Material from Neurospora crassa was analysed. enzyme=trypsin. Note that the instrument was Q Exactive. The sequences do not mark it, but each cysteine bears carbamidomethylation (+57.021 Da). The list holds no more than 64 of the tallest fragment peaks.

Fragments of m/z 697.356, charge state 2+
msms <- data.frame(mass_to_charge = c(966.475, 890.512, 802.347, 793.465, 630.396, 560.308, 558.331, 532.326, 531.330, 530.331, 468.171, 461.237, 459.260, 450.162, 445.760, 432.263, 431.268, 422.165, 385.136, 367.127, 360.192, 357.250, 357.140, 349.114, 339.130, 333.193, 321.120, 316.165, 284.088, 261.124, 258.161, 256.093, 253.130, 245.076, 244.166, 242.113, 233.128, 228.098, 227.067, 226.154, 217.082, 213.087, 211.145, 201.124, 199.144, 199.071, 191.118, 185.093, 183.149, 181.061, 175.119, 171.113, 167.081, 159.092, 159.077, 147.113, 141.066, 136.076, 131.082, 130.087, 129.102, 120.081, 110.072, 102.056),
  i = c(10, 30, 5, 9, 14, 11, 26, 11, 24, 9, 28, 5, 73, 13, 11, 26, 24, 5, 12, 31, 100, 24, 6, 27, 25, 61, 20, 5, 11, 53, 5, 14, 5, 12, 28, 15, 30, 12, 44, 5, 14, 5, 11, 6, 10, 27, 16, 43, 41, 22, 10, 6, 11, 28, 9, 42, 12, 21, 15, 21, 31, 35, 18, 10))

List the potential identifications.
EDGTTPYVVVWK
Confidence in the match: firm

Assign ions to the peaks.
360.192 [int(PYV)], 459.260 [int(PYVV)], 333.193 [y2], 227.067 [b2-H2O], 147.113 [y1], 129.102 [y1-H2O], 890.512 [y7], 159.092 [immonium W], 432.263 [y3], 558.331 [int(PYVVV)], 531.330 [y4], 130.087 [y1-NH3], 136.076 [immonium Y], 630.396 [y5], 217.082 [a2], 385.136 [b4-H2O], 245.076 [b2], 445.760 [y7^2], 284.088 [b3-H2O], 102.056 [a1], 793.465 [y6], 316.165 [y2-NH3], 461.237 [int(TPYV)]

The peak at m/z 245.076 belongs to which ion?
You are looking at b2 at m/z 245.076, which corresponds to the first 2 residues (ED), charge 1+.